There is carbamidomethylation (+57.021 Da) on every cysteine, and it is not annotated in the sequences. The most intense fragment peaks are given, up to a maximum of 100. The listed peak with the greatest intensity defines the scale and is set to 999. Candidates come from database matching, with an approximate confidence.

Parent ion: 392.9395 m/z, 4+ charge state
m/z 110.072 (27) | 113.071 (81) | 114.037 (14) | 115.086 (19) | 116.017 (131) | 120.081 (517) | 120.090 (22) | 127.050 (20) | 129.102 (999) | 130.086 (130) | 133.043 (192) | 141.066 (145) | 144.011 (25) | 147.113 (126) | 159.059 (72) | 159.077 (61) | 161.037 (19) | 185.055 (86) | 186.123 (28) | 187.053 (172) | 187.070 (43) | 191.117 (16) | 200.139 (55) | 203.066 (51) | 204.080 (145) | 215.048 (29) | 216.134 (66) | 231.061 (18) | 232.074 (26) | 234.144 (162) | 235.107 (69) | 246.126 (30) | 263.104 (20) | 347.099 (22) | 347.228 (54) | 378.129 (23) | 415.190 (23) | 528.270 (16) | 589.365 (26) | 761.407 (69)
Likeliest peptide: CADDFAKGDGGKISK, near certain
Molecular formula: C65H105N19O24S; Calculated monoisotopic mass: 1567.7301 Da; Error: -0.7 ppm; Intensity explained: 66%; Cleavages seen: 7 of 14
Labelled peaks: [(147.113, "y(1)"), (234.144, "y(2)"), (347.228, "y(3)"), (589.365, "y(6)"), (761.407, "y(8)"), (232.074, "b(2)"), (347.099, "b(3)"), (129.102, "y(1)-H2O"), (130.086, "y(1)-NH3"), (216.134, "y(2)-H2O"), (133.043, "a(1)"), (204.080, "a(2)"), (378.129, "int DDF"), (120.081, "imm(F)")]

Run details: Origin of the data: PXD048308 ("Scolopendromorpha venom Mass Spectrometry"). The sample: organism: Hemiscolopendra marginata; material: whole venom; extract: tryptic digest with spiked E. coli protein standards. Protease used: trypsin. MS used: Q Exactive HF.